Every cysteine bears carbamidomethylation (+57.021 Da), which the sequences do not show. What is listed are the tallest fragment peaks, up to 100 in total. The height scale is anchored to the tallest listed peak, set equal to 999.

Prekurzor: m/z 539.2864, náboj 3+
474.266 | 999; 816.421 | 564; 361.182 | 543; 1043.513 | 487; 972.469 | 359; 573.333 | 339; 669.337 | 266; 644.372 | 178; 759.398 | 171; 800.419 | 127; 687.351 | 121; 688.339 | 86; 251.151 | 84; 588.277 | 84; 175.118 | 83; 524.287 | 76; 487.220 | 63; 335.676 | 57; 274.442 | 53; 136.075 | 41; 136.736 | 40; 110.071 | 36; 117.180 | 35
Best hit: VSHLSYIGDAVIGER
Probability correct: 99%
Chemical formula: C71H114N20O23
Calculated monoisotopic mass: 1614.8366 Da
Intensity explained: 91%
Bonds covered: 9 of 14
Protein: Bifunctional protein GlmU (glmU, Q99WA4)
Position in protein: 360-374
Measured neutral mass: 1614.837 Da
Residues whose order the peaks leave open: V1-S5, G13-E14
Assignments: Imm-H 110.071, Imm-Y 136.075, y1 175.118, int HL 251.151, y3 361.182, y4 474.266, b5 524.287, y5 573.333, y6 644.372, b6-H2O 669.337, b6 687.351, y7 759.398, b7 800.419, y8 816.421, b9 972.469, b10 1043.513

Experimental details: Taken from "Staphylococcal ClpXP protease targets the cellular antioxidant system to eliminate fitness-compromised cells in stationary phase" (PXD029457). Sample source (organism): Staphylococcus aureus. The peptides come from proteins digested with trypsin. Instrument used: Orbitrap Fusion Lumos.